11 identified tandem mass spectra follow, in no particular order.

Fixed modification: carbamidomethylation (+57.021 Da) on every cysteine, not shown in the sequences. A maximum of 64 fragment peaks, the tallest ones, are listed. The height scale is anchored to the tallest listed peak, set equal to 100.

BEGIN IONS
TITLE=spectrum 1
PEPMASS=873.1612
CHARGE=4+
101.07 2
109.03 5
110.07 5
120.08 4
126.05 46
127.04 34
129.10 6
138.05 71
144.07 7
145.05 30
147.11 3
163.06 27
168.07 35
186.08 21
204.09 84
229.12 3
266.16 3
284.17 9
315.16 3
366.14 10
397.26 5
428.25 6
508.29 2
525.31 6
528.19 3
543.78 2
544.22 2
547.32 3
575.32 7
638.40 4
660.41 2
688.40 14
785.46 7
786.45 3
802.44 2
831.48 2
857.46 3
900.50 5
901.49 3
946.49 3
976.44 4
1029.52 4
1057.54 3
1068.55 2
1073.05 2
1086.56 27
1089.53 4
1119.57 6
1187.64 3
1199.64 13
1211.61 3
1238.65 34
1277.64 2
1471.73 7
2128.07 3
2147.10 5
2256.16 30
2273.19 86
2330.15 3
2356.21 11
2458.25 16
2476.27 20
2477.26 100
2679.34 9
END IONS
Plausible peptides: {"KADIFIN[Glycan:HexNAc2Hex5]GSQLGEDFIQLHK": 0.90}
PTMs: an N-glycan of composition HexNAc2Hex5 on N7 | Precursor error: +2.2 ppm | Taxon: Homo sapiens
Assignments:
ion	m/z
imm Q	101.07
imm H	110.07
imm F	120.08
y1-H2O	129.10
HexNAc fragment oxonium	138.05
HexNAc fragment oxonium	144.07
y1	147.11
HexNAc-2H2O oxonium	168.07
HexNAc-H2O oxonium	186.08
HexNAc oxonium	204.09
internal-DI	229.12
y2-H2O	266.16
y2	284.17
b3	315.16
HexHexNAc oxonium	366.14
y3	397.26
b4	428.25
y4-NH3	508.29
y4	525.31
Hex2HexNAc oxonium	528.19
y9^2	543.78
a5	547.32
b5	575.32
y5	638.40
a6	660.41
b6	688.40
y6	785.46
b7	802.44
y7	900.50
b9	946.49
y8	1029.52
b10-NH3	1057.54
y9-H2O	1068.55
y19^2	1073.05
y9	1086.56
b11	1187.64
y10	1199.64
Y1^2	1238.65
y19-NH3	2128.07
Y0	2273.19
Y1	2476.27
Y2	2679.34

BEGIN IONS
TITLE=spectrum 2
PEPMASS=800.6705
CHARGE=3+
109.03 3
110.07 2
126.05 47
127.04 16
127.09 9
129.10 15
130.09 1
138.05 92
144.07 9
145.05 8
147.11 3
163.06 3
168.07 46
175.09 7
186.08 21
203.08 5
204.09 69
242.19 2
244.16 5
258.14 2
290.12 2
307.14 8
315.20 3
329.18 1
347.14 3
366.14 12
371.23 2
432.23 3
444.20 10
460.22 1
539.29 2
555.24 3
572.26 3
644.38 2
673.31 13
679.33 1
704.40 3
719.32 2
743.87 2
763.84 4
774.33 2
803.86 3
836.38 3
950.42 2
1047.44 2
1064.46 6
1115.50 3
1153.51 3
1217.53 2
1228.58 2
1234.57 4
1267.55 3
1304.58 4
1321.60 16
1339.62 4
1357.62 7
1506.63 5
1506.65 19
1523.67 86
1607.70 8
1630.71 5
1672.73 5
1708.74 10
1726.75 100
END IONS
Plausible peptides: {"AMSGINNYTQHCK carrying about 876 Da of N-glycan of unsettled composition": 0.90}
Assignments:
ion	m/z
imm H	110.07
y1-H2O	129.10
y1-NH3	130.09
HexNAc fragment oxonium	138.05
HexNAc fragment oxonium	144.07
y1	147.11
HexNAc-2H2O oxonium	168.07
a2	175.09
HexNAc-H2O oxonium	186.08
b2	203.08
HexNAc oxonium	204.09
internal-SGI	258.14
b3	290.12
y2	307.14
b4	347.14
HexHexNAc oxonium	366.14
a5	432.23
y3	444.20
b5	460.22
y4-NH3	555.24
y4	572.26
y5	673.31
y6	836.38
y7	950.42
y8-NH3	1047.44
y8	1064.46
b11	1217.53
y10	1234.57
y11-NH3	1304.58
y11	1321.60
Y0	1523.67
Y1	1726.75

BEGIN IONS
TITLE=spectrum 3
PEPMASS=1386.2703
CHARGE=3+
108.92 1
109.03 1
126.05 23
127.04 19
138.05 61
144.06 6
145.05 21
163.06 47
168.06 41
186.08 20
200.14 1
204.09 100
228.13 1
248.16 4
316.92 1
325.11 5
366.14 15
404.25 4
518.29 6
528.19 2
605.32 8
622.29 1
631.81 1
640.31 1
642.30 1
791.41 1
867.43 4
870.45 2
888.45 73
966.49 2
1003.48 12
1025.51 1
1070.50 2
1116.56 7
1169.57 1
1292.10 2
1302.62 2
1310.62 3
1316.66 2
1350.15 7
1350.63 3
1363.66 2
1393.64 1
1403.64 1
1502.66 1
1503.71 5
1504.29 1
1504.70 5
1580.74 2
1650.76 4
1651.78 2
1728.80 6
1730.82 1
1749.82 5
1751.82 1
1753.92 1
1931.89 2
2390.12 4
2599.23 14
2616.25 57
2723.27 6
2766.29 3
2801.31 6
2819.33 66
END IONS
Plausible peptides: {"N[Glycan:HexNAc2Hex7]ISSHTNIVFSNGELDPWSGGGVTK": 0.90}
PTMs: an N-glycan of composition HexNAc2Hex7 on N1 | Precursor error: -0.2 ppm | Taxon: Homo sapiens
Assignments:
ion	m/z
HexNAc fragment oxonium	138.05
HexNAc fragment oxonium	144.06
HexNAc-2H2O oxonium	168.06
HexNAc-H2O oxonium	186.08
a2	200.14
HexNAc oxonium	204.09
b2	228.13
y2	248.16
HexHexNAc oxonium	366.14
y4	404.25
y6	518.29
Hex2HexNAc oxonium	528.19
y7	605.32
b6-H2O	622.29
b6	640.31
y8	791.41
b8	867.43
y9-H2O	870.45
y9	888.45
b9	966.49
y10	1003.48
y11	1116.56
y13	1302.62
y15	1503.71
y16	1650.76
b16	1728.80
y17	1749.82
Y0	2616.25
Y1	2819.33

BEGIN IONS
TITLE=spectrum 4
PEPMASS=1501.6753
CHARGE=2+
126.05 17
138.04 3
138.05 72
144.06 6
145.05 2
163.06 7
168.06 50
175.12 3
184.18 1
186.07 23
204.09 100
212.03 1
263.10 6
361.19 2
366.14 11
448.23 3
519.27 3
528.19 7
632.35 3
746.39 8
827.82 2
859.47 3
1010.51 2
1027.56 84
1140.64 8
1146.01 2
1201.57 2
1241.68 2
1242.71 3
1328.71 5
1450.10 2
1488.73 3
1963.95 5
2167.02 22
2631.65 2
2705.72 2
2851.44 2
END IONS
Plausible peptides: {"DFVNCSTLPALNLASWR with an N-glycan of about 1038 Da, composition not settled": 0.90}
Assignments:
ion	m/z
HexNAc fragment oxonium	138.05
HexNAc fragment oxonium	144.06
HexNAc-2H2O oxonium	168.06
y1	175.12
HexNAc-H2O oxonium	186.07
HexNAc oxonium	204.09
b2	263.10
y2	361.19
HexHexNAc oxonium	366.14
y3	448.23
y4	519.27
Hex2HexNAc oxonium	528.19
y5	632.35
y6	746.39
y7	859.47
y9	1027.56
y10	1140.64
b11-NH3	1201.57
y11	1241.68
y12	1328.71
y13	1488.73
Y0	1963.95
Y1	2167.02

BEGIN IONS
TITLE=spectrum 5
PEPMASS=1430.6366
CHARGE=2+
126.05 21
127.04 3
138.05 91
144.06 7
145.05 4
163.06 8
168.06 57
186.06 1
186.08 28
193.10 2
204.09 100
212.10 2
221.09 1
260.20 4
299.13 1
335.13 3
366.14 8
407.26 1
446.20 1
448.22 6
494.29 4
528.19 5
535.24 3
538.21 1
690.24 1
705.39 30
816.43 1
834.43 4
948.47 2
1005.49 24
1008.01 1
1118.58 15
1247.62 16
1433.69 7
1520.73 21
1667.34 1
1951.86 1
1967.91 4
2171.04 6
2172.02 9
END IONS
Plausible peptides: {"GYN[Glycan:HexNAc2Hex3]ISWELGNEPNSFLK": 0.90}
PTMs: an N-glycan of composition HexNAc2Hex3 on N3 | Precursor error: -0.4 ppm | Taxon: Homo sapiens
Assignments:
ion	m/z
HexNAc fragment oxonium	138.05
HexNAc fragment oxonium	144.06
HexNAc-2H2O oxonium	168.06
HexNAc-H2O oxonium	186.08
a2	193.10
HexNAc oxonium	204.09
internal-PN	212.10
b2	221.09
y2	260.20
internal-PNS	299.13
b3	335.13
HexHexNAc oxonium	366.14
y3	407.26
internal-PNSF	446.20
b4	448.22
y4	494.29
Hex2HexNAc oxonium	528.19
b5	535.24
y6	705.39
y7-H2O	816.43
y7	834.43
y8	948.47
y9	1005.49
y10	1118.58
y11	1247.62
y12	1433.69
y13	1520.73
Y0	1967.91
Y1	2171.04

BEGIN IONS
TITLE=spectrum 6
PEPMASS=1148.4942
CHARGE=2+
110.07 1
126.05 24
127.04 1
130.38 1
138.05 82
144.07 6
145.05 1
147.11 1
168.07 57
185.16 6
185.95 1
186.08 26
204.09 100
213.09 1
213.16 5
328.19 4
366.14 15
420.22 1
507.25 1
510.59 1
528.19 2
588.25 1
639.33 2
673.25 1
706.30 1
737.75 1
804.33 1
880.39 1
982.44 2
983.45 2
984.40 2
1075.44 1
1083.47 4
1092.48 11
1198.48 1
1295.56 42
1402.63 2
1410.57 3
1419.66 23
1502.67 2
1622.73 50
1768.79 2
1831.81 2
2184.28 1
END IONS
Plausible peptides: {"VLDPDVCN[Glycan:HexNAc2Hex2Fuc1]SSWK": 0.90}
PTMs: an N-glycan of composition HexNAc2Hex2Fuc1 on N8 | Precursor error: +0.7 ppm | Taxon: Homo sapiens
Assignments:
ion	m/z
HexNAc fragment oxonium	138.05
HexNAc fragment oxonium	144.07
y1	147.11
HexNAc-2H2O oxonium	168.07
a2	185.16
HexNAc-H2O oxonium	186.08
HexNAc oxonium	204.09
internal-DP	213.09
b2	213.16
b3	328.19
HexHexNAc oxonium	366.14
y3	420.22
y4	507.25
Hex2HexNAc oxonium	528.19
b6	639.33
y7	880.39
y9-NH3	1075.44
y9	1092.48
Y0	1419.66
Y1	1622.73
Y1+Fuc	1768.79

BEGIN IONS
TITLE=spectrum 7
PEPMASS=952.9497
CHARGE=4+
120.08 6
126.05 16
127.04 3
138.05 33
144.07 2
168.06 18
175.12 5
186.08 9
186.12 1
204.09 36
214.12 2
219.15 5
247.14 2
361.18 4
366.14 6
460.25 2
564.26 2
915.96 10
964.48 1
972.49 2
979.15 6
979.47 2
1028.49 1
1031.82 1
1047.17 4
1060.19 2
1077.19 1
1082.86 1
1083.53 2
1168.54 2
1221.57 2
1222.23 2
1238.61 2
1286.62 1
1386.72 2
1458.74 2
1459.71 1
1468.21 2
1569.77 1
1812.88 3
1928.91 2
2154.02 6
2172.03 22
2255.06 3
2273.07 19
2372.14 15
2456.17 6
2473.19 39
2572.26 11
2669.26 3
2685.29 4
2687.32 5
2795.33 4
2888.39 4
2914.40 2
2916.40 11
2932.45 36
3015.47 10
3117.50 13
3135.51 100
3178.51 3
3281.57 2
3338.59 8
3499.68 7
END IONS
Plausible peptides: {"FVNVTVTPEDQCRPNNVCTGVLTRR plus an N-glycan of composition HexNAc2Hex2Fuc1 (+876.322 Da), site not determined": 0.90}
Assignments:
ion	m/z
imm F	120.08
HexNAc fragment oxonium	138.05
HexNAc fragment oxonium	144.07
HexNAc-2H2O oxonium	168.06
y1	175.12
HexNAc-H2O oxonium	186.08
internal-VN-CO	186.12
HexNAc oxonium	204.09
internal-VN	214.12
a2	219.15
b2	247.14
b3	361.18
HexHexNAc oxonium	366.14
b4	460.25
y15^2	915.96
Y4^3	1221.57
y22^2	1286.62
y12	1386.72
y15-H2O	1812.88
y16-NH3	1928.91
y18-H2O	2154.02
y18	2172.03
y19-H2O	2255.06
y19	2273.07
y20	2372.14
y21-NH3	2456.17
y21	2473.19
y22	2572.26
y23-NH3	2669.26
Y0	2932.45
Y1	3135.51
Y1+Fuc	3281.57
Y2	3338.59

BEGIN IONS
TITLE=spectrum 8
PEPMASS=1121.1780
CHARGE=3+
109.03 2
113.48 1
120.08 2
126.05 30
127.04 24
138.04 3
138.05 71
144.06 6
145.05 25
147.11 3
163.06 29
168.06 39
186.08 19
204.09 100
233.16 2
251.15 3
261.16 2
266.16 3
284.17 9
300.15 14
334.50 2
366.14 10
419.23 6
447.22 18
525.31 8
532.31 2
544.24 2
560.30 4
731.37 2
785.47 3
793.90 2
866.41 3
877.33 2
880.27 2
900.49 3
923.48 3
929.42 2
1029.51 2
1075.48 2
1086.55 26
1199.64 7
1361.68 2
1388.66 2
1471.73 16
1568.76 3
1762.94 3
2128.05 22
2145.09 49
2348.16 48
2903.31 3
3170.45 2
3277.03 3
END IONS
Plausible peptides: {"ADIFIN[Glycan:HexNAc2Hex5]GSQLGEDFIQLHK": 0.90}
PTMs: an N-glycan of composition HexNAc2Hex5 on N6 | Precursor error: -0.3 ppm | Taxon: Homo sapiens
Assignments:
ion	m/z
imm F	120.08
HexNAc fragment oxonium	138.05
HexNAc fragment oxonium	144.06
y1	147.11
HexNAc-2H2O oxonium	168.06
HexNAc-H2O oxonium	186.08
HexNAc oxonium	204.09
internal-IF-CO	233.16
internal-LH	251.15
internal-IF	261.16
y2-H2O	266.16
y2	284.17
b3	300.15
HexHexNAc oxonium	366.14
a4	419.23
b4	447.22
y4	525.31
a5	532.31
b5	560.30
b7	731.37
y6	785.47
y7	900.49
y16^2	923.48
b9-NH3	929.42
y9	1086.55
y10	1199.64
y13	1471.73
y14-NH3	1568.76
Y0	2145.09
Y1	2348.16

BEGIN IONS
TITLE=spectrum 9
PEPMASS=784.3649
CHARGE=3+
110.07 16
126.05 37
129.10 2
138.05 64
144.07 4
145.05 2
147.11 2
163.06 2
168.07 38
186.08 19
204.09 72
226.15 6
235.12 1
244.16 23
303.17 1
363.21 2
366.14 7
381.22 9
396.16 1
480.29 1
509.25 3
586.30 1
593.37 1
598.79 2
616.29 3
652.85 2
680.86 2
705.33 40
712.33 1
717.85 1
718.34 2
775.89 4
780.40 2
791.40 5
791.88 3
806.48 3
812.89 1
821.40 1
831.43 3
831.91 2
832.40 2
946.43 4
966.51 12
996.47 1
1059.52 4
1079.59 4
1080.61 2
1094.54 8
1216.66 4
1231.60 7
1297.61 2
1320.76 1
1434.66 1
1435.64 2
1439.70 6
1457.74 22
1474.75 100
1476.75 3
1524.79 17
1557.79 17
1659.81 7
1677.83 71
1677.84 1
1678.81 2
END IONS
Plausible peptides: {"NGSHLCGGVLVHPK, glycosylated (about 876 Da of glycan, composition uncertain)": 0.90}
Assignments:
ion	m/z
imm H	110.07
y1-H2O	129.10
HexNAc fragment oxonium	138.05
HexNAc fragment oxonium	144.07
y1	147.11
HexNAc-2H2O oxonium	168.07
HexNAc-H2O oxonium	186.08
HexNAc oxonium	204.09
y2-H2O	226.15
internal-HP	235.12
y2	244.16
y3-H2O	363.21
HexHexNAc oxonium	366.14
y3	381.22
b4	396.16
y4	480.29
b5	509.25
y5	593.37
b12^2	616.29
y13^2	680.86
y8	806.48
y9	966.51
y10	1079.59
b11	1094.54
y11	1216.66
b12	1231.60
Y0	1474.75
Y1	1677.83

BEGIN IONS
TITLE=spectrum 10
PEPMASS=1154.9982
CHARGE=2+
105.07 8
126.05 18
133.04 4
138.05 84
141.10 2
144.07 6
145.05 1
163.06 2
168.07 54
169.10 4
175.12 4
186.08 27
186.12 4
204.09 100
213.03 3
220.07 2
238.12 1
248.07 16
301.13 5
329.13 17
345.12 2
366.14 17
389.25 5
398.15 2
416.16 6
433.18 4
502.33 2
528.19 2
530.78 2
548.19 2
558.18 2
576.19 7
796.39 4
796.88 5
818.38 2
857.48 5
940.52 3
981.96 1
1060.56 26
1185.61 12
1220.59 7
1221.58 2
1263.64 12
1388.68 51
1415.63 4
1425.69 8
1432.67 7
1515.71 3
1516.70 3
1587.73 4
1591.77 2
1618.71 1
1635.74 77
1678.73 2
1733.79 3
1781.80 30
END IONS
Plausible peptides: {"SCPACPGSN[Glycan:HexNAc2Hex2Fuc1]ITIR": 0.90}
PTMs: an N-glycan of composition HexNAc2Hex2Fuc1 on N9 | Precursor error: -0.1 ppm | Taxon: Homo sapiens
Assignments:
ion	m/z
imm C(cam)	133.04
HexNAc fragment oxonium	138.05
internal-PA-CO	141.10
HexNAc fragment oxonium	144.07
HexNAc-2H2O oxonium	168.07
internal-PA	169.10
y1	175.12
HexNAc-H2O oxonium	186.08
HexNAc oxonium	204.09
a2	220.07
b2	248.07
internal-CPA	329.13
b3	345.12
HexHexNAc oxonium	366.14
y3	389.25
b4-H2O	398.15
b4	416.16
y4	502.33
Hex2HexNAc oxonium	528.19
a5	548.19
b5-H2O	558.18
b5	576.19
Y1^2	818.38
y8	857.48
y11	1185.61
Y0	1432.67
Y1	1635.74
Y1+Fuc	1781.80

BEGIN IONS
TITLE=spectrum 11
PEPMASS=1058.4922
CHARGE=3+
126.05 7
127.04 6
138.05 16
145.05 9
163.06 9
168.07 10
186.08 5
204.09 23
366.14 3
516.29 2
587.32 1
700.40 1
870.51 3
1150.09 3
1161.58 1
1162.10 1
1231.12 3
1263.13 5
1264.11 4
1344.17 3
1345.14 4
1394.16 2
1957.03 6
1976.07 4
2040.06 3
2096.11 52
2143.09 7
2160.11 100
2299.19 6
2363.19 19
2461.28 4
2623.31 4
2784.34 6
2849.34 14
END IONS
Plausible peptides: {"NLRN[Glycan:HexNAc2Hex5]M[Oxidation]SNQLGLLAVNQR": 0.90}
PTMs: an N-glycan of composition HexNAc2Hex5 on N4 and oxidation on M5 | Precursor error: -0.1 ppm | Taxon: Homo sapiens
Assignments:
ion	m/z
HexNAc fragment oxonium	138.05
HexNAc-2H2O oxonium	168.07
HexNAc-H2O oxonium	186.08
HexNAc oxonium	204.09
HexHexNAc oxonium	366.14
y4	516.29
y5	587.32
y6	700.40
y8	870.51
Y3^2	1263.13
Y4^2	1344.17
Y0	1957.03
Y1	2160.11
Y2	2363.19
Y5	2849.34

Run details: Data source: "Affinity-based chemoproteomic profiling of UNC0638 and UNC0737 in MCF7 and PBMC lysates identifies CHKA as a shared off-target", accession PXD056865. The biological source of the sample is Homo sapiens. The protein sample was treated with trypsin for digestion. The measurements were made on Q Exactive. Fragments with a clear isotope pattern were recalculated as singly charged ions.